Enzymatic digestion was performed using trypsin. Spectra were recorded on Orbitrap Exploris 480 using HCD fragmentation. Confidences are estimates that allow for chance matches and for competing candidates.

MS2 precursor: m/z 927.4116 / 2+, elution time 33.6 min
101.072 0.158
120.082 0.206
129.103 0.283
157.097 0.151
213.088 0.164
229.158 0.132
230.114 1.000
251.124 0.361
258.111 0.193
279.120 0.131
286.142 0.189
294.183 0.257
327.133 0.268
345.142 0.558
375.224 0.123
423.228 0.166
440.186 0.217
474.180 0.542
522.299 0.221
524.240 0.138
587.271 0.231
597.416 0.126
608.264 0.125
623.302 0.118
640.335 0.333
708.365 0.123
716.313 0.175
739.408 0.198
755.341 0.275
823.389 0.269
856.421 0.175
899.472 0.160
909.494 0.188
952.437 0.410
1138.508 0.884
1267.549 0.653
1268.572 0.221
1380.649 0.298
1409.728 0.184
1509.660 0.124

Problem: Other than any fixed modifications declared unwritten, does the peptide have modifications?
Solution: No, none.

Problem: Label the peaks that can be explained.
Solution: 294.183 (y2), 423.228 (y3), 522.299 (y4), 708.365 (y6), 823.389 (y7), 952.437 (y8), 1138.508 (y9), 1267.549 (y10), 1380.649 (y11), 1509.660 (y12), 755.341 (y12++), 345.142 (b3), 474.180 (b4), 587.271 (b5), 716.313 (b6), 129.103 (y1-H2O), 327.133 (b3-H2O), 230.114 (internal TQ), 258.111 (internal QE), 286.142 (internal ADV), 101.072 (imm(Q)), 120.082 (imm(F))

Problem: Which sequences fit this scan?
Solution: DTQELEWEDADVEFK (confidence 99%)

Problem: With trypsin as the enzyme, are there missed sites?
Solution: No.

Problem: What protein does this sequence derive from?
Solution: Ribbon-helix-helix protein, CopG family (GFC01_05465, A0A6N7IQ77, Desulfofundulus thermobenzoicus), residues 31 to 45.